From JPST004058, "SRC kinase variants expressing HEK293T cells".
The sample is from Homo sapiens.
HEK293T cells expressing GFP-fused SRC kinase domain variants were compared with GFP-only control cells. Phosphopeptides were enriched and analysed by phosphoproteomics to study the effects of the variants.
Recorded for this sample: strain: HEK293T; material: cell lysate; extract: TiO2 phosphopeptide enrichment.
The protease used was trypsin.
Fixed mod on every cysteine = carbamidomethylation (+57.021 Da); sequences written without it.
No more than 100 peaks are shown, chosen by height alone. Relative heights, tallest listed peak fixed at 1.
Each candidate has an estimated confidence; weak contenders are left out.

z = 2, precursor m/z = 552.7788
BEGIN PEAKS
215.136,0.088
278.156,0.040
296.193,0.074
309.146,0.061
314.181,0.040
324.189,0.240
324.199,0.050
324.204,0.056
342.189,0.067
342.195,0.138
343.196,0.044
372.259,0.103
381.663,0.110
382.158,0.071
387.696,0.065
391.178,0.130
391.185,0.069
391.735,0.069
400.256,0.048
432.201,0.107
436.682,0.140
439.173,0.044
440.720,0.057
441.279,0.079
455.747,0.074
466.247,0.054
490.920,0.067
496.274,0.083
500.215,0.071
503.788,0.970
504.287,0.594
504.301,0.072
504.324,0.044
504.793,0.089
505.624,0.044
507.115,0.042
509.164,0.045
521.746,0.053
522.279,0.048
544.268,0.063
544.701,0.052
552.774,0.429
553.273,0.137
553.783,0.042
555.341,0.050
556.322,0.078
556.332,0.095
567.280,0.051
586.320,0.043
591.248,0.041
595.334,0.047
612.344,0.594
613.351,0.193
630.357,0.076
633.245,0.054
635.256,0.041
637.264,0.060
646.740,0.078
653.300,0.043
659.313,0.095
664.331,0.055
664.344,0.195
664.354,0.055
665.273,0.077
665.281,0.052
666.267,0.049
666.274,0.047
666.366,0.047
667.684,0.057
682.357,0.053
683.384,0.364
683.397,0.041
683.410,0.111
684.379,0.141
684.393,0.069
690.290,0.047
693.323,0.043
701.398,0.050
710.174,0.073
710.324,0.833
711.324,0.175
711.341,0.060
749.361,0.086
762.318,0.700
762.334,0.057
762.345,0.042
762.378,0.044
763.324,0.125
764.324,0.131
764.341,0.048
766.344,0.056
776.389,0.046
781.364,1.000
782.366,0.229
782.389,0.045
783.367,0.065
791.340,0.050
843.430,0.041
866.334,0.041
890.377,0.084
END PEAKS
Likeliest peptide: [-17.0265]-QLVAGNS[+79.9663]PKK [99%]
Molecular formula: C45H78N13O17P | Share of listed intensity explained: 55% | Backbone bonds with an ion: 5 of 9 | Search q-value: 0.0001 | Species: Homo sapiens | Precursor neutral mass: 1103.543 Da
Fragment assignments:
mz,ion
296.193,a3
324.189,b3
342.195,y7-H3PO4^2
372.259,y3
391.185,y7^2
391.735,y8-H3PO4^2
432.201,y8-NH3^2
440.720,y8^2
441.279,y4-H3PO4
503.788,precursor-H3PO4^2
504.287,precursor-H3PO4^2 13C
504.793,precursor-H3PO4^2 13C2
544.268,precursor-NH3^2
552.774,precursor^2
553.273,precursor^2 13C
612.344,y6-H3PO4
613.351,y6-H3PO4 13C
653.300,y5
683.384,y7-H3PO4
710.324,y6
711.324,y6 13C
764.341,y7-NH3
781.364,y7
782.366,y7 13C
783.367,y7 13C2